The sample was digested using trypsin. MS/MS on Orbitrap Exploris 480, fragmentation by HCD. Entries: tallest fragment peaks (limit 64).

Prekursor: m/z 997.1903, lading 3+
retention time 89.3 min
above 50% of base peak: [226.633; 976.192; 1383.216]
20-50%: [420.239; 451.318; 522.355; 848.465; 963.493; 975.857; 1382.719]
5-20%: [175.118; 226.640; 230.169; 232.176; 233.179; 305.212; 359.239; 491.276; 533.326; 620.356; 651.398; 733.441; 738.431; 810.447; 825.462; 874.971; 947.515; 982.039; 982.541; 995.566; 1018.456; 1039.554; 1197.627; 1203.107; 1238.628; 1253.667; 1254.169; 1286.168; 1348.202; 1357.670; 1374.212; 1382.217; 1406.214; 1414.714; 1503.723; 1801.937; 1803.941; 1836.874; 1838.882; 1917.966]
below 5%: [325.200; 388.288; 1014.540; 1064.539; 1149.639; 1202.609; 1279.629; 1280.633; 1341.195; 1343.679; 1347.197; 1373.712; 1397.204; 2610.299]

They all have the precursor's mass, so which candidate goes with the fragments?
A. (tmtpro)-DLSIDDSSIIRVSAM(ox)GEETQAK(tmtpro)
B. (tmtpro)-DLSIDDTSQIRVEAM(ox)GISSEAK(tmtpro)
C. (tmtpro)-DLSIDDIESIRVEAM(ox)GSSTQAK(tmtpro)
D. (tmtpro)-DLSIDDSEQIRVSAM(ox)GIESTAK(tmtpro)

(B)
b and y ions that find a matching peak: 8 for A, 14 for B, 9 for C and 8 for D.

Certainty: 0.99
Assigned peaks: 451.318: y1, 522.355: y2, 651.398: y3, 738.431: y4, 825.462: y5, 995.566: y7, 420.239: b1, 533.326: b2, 620.356: b3, 733.441: b4, 848.465: b5, 963.493: b6, 1064.539: b7, 1279.629: b9, 1149.639: y9-CH4SO, 975.857: prec-CH4SO^3+, 305.212: intact tag, 976.192: prec-CH4SO^3+ 13C, 1280.633: b9 13C